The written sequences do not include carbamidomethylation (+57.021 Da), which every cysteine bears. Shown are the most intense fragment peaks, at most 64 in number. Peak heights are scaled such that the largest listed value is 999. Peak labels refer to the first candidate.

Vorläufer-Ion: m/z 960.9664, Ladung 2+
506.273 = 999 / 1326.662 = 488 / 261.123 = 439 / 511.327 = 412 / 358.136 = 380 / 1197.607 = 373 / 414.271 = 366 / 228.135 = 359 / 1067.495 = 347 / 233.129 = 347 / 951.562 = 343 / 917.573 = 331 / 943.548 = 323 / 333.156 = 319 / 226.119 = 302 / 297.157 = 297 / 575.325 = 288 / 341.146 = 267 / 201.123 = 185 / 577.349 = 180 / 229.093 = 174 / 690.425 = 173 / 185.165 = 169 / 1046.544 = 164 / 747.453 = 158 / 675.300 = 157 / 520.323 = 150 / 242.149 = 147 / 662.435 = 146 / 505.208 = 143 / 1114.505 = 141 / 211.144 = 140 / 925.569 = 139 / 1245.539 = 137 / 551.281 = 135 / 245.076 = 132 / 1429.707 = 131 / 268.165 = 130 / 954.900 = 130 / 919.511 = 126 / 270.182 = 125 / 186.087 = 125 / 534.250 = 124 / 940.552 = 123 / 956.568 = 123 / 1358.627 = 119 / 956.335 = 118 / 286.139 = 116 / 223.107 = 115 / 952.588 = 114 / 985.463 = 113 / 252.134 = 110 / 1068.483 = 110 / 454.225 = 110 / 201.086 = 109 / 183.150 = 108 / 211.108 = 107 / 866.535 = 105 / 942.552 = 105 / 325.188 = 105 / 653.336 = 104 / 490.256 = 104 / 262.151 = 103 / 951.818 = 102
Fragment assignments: 1326.662 -> b13; 1197.607 -> b12; 333.156 -> y3-H2O; 577.349 -> b6; 690.425 -> b7; 185.165 -> a2; 747.453 -> b8; 520.323 -> b5; 662.435 -> a7; 270.182 -> b3; 223.107 -> y2
Match: IVGIHGIGFGMDEMLQGF (confidence 85%)
Theoretical neutral mass: 1919.9274 Da | Intensity explained: 18% | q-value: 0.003 | Neutral mass: 1919.918 Da | Peptide ends: one end was not made by the enzyme

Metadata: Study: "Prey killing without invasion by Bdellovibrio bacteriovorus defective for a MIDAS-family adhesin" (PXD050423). Sample details: organism: Escherichia coli prey with Bdellovibrio bacteriovorus predator; strain: B. bacteriovorus HD100 Δbd0875 on E. coli S17-1; material: empty bdelloplasts enriched by Percoll gradient; genotype: predator deletion of bd0875 (MIDAS adhesin). Protease used: trypsin. Precursors were fragmented using HCD; instrument: Q Exactive.